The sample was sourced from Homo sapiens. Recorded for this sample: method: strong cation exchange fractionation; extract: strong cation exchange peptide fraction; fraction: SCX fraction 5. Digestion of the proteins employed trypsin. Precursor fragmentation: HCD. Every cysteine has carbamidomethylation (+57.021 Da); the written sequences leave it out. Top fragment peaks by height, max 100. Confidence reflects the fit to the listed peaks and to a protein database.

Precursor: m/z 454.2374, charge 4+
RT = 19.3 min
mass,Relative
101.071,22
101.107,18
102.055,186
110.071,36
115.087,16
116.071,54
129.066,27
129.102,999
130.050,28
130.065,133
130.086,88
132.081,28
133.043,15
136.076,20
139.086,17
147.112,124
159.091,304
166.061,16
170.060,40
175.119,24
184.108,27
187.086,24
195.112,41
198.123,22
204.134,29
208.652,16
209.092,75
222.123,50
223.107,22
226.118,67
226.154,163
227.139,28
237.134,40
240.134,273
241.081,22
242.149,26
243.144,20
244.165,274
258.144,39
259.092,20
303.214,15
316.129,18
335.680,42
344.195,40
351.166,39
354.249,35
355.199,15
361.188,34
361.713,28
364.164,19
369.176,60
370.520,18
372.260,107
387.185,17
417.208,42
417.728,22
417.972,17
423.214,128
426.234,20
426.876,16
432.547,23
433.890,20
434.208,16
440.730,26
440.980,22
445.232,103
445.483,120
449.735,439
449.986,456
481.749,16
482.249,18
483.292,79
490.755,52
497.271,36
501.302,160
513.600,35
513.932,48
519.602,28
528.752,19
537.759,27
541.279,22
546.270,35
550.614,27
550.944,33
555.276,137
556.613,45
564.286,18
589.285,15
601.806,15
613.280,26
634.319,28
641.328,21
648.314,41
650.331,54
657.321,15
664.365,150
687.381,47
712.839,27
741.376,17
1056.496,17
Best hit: EKEKPKEEEWEKPK
Probability: 0.99
Calculated monoisotopic mass: 1812.9258 Da
Share of listed intensity explained: 70%
Cleavages seen: 10 of 13
Protein match: Serrate RNA effector molecule homolog (SRRT, Q9BXP5)
Protein positions: 392-405
Taxon: Homo sapiens
Order not shown by the fragments: E1-K2
Ions assigned: y1 = 147.112 | y2 = 244.165 | y3 = 372.260 | y4 = 501.302 | y5 = 687.381 | y5 2+ = 344.195 | y8 2+ = 537.759 | y9 2+ = 601.806 | y10 2+ = 650.331 | y10 3+ = 433.890 | y12 3+ = 519.602 | b2 = 258.144 | b3 = 387.185 | b9 2+ = 564.286 | b10 2+ = 657.321 | b13 3+ = 556.613 | y1-H2O = 129.102 | y1-NH3 = 130.086 | y2-H2O = 226.154 | y2-NH3 = 227.139 | y3-H2O = 354.249 | y4-H2O = 483.292 | y4-H2O 2+ = 242.149 | y5-NH3 2+ = 335.680 | y8-H2O = 1056.496 | y8-H2O 2+ = 528.752 | y10-H2O 2+ = 641.328 | b2-H2O = 240.134 | b3-H2O = 369.176 | b4-H2O = 497.271 | b6-H2O 2+ = 361.713 | b7-H2O 2+ = 426.234 | b8-H2O 2+ = 490.755 | b9-H2O 2+ = 555.276 | b10-H2O 2+ = 648.314 | b11-H2O 2+ = 712.839 | a1 = 102.055 | precursor-H2O 4+ = 449.735 | precursor-NH3 4+ = 449.986 | EE-H2O internal = 241.081 | EE internal = 259.092 | EW internal = 316.129 | EKP internal = 355.199 | WEKP internal = 541.279 | PKEEE internal = 613.280 | K immonium = 101.107 | W immonium = 159.091